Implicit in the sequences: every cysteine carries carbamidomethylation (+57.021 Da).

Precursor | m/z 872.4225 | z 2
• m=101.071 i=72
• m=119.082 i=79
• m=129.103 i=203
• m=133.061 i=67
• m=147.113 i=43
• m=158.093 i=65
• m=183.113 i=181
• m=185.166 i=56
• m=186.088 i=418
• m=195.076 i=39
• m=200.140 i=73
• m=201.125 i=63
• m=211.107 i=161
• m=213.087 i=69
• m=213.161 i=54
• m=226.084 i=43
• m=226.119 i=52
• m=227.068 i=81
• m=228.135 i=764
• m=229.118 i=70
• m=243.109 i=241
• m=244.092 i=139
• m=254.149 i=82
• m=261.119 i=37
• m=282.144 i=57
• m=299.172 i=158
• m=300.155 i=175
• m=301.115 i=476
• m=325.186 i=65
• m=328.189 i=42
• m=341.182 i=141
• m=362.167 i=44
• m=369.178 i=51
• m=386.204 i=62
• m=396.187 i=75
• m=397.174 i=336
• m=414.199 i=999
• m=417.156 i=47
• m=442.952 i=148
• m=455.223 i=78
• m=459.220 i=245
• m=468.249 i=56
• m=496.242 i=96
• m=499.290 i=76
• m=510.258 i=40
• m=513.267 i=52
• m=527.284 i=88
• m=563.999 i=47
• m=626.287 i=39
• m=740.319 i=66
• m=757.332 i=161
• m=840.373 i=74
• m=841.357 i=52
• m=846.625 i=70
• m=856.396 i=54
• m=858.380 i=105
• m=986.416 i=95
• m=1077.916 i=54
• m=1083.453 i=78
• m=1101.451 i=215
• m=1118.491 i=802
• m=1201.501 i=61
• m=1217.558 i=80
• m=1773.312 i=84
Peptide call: LNADIVPDKNGNMTQN (prob. 99%)
Modifications: none
Monoisotopic mass: 1742.8257 Da
Matched intensity: 69%
Bonds covered: 8 of 15
Order not shown by the fragments: L1-N2, P7-M13
Matched peaks: [(101.071, "immonium Q"), (133.061, "y1"), (158.093, "int NA-CO"), (185.166, "int IV-CO"), (186.088, "int NA"), (200.140, "a2"), (201.125, "int DI-CO"), (211.107, "b2-NH3"), (213.087, "int PD"), (213.161, "int IV"), (228.135, "b2"), (229.118, "int DI"), (243.109, "y2-H2O"), (244.092, "y2-NH3"), (261.119, "y2"), (282.144, "b3-NH3"), (299.172, "b3"), (300.155, "int ADI"), (301.115, "int NAD"), (328.189, "int DIV"), (341.182, "int PDK"), (362.167, "y3"), (386.204, "a4"), (396.187, "b4-H2O"), (397.174, "b4-NH3"), (414.199, "b4"), (417.156, "int NGNM"), (455.223, "int PDKN"), (499.290, "a5"), (510.258, "b5-NH3"), (527.284, "b5"), (626.287, "int PDKNGN"), (1118.491, "y10"), (1217.558, "y11")]

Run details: The digest was prepared with trypsin. Analysis was carried out on Q Exactive.